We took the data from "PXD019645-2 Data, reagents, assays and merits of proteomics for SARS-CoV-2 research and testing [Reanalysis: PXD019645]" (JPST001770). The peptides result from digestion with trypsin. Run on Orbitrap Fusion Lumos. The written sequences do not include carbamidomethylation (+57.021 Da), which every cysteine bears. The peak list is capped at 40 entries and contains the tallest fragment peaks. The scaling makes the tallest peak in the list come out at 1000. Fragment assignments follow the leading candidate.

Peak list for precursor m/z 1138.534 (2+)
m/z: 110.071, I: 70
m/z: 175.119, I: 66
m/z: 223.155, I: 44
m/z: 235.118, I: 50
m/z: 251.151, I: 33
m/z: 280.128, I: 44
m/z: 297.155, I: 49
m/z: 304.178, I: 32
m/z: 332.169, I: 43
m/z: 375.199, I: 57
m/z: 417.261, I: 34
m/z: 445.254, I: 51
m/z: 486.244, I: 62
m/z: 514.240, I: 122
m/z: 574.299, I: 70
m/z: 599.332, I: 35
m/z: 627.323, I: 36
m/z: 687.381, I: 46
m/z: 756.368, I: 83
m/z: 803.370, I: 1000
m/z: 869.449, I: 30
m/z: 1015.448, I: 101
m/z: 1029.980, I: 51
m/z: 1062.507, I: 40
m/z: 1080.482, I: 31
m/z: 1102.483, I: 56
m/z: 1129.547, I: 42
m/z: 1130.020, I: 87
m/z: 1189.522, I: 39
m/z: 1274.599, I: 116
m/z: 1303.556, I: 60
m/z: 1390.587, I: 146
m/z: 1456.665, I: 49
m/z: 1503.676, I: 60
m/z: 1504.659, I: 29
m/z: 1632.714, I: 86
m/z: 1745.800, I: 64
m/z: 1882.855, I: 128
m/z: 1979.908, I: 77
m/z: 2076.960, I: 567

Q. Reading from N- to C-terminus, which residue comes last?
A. Arginine, symbol R.

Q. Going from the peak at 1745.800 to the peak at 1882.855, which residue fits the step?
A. The match is histidine (H): gap 137.055, residue mass 137.059.

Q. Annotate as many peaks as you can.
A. 110.07 = imm(H); 175.12 = y1; 223.16 = HI-CO internal; 235.12 = PH internal; 251.15 = HI internal; 280.13 = b3-NH3; 297.16 = b3; 332.17 = PPH internal; 375.20 = y3; 445.25 = PPHI internal; 514.24 = b5-NH3; 574.30 = PPHIE internal; 627.32 = b6-NH3; 687.38 = PPHIEL internal; 756.37 = b7-NH3; 803.37 = y7; 869.45 = b8-NH3; 1015.45 = y9; 1029.98 = y19-H2O 2+; 1102.48 = y10; 1130.02 = parent-NH3 2+; 1189.52 = y11; 1303.56 = y12; 1390.59 = y13; 1456.67 = b14-NH3; 1503.68 = y14; 1632.71 = y15; 1745.80 = y16; 1882.86 = y17; 1979.91 = y18; 2076.96 = y19

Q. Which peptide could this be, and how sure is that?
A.
1. QAPPHIELSNSSPDPMAEAER, probability 99%

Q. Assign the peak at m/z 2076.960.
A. m/z 2076.960: y19, the last 19 residues (PPHIELSNSSPDPMAEAER), charge 1+.

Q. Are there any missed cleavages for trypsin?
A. No missed sites.